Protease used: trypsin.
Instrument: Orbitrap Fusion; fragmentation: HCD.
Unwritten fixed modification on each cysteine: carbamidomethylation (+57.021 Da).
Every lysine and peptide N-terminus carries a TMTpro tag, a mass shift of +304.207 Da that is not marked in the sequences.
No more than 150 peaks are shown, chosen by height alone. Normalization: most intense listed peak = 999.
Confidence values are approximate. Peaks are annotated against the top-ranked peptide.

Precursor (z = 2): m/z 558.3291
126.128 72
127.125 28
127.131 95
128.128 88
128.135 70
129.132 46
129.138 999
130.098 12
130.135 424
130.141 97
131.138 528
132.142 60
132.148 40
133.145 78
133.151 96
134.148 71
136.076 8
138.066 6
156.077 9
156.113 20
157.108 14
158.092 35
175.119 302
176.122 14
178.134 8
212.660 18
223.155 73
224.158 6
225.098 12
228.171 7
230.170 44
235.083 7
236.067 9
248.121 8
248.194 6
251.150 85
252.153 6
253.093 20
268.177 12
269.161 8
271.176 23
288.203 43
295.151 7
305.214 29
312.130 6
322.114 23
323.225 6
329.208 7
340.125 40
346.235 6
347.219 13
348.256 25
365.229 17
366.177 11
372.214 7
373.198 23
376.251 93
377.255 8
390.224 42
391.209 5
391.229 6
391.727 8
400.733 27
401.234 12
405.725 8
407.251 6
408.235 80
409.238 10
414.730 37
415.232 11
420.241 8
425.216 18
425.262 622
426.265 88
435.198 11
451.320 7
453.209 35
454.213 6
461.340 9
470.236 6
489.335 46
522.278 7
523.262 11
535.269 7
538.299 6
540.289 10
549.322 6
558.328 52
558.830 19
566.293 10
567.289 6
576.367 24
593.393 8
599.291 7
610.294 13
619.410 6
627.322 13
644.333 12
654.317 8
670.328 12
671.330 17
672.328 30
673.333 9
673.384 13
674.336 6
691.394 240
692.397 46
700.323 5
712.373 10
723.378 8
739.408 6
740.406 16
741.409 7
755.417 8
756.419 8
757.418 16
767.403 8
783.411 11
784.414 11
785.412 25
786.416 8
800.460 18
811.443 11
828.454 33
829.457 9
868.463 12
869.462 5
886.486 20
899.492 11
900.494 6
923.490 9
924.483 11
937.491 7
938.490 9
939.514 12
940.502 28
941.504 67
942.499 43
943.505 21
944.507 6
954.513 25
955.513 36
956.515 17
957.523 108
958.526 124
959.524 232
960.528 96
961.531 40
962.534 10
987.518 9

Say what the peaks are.
175.119 (y1); 288.203 (y2); 425.262 (y3); 540.289 (y4); 627.322 (y5); 740.406 (y6); 376.251 (b1); 489.335 (b2); 576.367 (b3); 691.394 (b4); 828.454 (b5); 414.730 (b5^2+); 157.108 (y1-H2O); 158.092 (y1-NH3); 271.176 (y2-NH3); 407.251 (y3-H2O); 408.235 (y3-NH3); 522.278 (y4-H2O); 523.262 (y4-NH3); 610.294 (y5-NH3); 723.378 (y6-NH3); 673.384 (b4-H2O); 405.725 (b5-H2O^2+); 348.256 (a1); 461.340 (a2); 800.460 (a5); 549.322 (precursor-H2O^2+); 558.328 (precursor^2+); 223.155 (internal HI-CO); 225.098 (internal DH-CO); 251.150 (internal HI); 253.093 (internal DH); 322.114 (internal SDH-H2O); 340.125 (internal SDH); 366.177 (internal DHI); 453.209 (internal ISDH); 305.214 (whole tag); 126.128 (reporter ion); 127.125 (reporter ion); 127.131 (reporter ion); 128.128 (reporter ion); 128.135 (reporter ion); 129.132 (reporter ion); 129.138 (reporter ion); 130.135 (reporter ion); 130.141 (reporter ion); 131.138 (reporter ion); 132.142 (reporter ion); 132.148 (reporter ion); 133.145 (reporter ion); 133.151 (reporter ion); 134.148 (reporter ion); 176.122 (y1 isotope); 224.158 (internal HI-CO isotope); 252.153 (internal HI isotope); 377.255 (b1 isotope); 409.238 (y3-NH3 isotope); 415.232 (b5^2+ isotope); 426.265 (y3 isotope); 454.213 (internal ISDH isotope); 558.830 (precursor^2+ isotope); 692.397 (b4 isotope); 741.409 (y6 isotope); 829.457 (b5 isotope)

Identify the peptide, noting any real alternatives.
AISDHIR
Conf.: 99%